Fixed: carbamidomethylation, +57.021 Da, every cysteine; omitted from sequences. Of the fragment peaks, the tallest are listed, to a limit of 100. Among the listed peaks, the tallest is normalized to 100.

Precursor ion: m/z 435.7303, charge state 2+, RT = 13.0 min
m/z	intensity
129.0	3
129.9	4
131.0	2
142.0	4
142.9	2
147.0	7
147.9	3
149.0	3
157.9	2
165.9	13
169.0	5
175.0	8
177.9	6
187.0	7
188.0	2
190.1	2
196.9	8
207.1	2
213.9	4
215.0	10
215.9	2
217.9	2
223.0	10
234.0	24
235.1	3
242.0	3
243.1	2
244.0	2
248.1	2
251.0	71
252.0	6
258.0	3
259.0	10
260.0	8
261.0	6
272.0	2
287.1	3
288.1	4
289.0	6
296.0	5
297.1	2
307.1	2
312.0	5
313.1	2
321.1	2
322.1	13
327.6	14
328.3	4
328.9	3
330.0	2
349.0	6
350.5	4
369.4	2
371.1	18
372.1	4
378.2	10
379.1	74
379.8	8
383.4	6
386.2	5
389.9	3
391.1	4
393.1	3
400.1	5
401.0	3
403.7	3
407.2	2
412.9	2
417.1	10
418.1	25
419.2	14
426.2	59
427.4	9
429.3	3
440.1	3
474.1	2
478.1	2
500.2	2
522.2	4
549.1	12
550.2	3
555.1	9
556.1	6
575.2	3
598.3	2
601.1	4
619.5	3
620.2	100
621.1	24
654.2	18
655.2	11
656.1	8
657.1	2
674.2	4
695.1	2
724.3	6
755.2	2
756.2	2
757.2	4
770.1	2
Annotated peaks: [(147.0, "y1 +K"), (349.0, "y3 +MA"), (549.1, "y5 +AE"), (620.2, "y6 +A"), (757.2, "y7 +H"), (379.1, "y7++"), (251.0, "b2 +IH"), (322.1, "b3 +A"), (393.1, "b4 +A"), (522.2, "b5 +E"), (724.3, "b7 +MA"), (223.0, "a2"), (550.2, "y5 isotope"), (621.1, "y6 isotope")]
Ranking:
- IHAAEMAK (99%)
Modifications: none | Precursor error: +3.6 ppm | Bond coverage: 6 of 7 | Measured neutral mass: 869.446 Da | Order taken from the database: M6-A7

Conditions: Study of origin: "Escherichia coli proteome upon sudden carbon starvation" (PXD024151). In terms of species, the sample is from Escherichia coli. Recorded for this sample: material: cells. Digested with trypsin. For these measurements the instrument was LTQ Orbitrap Elite and fragmentation was done by CID. MS2 resolution: low (0.5 m/z tolerance).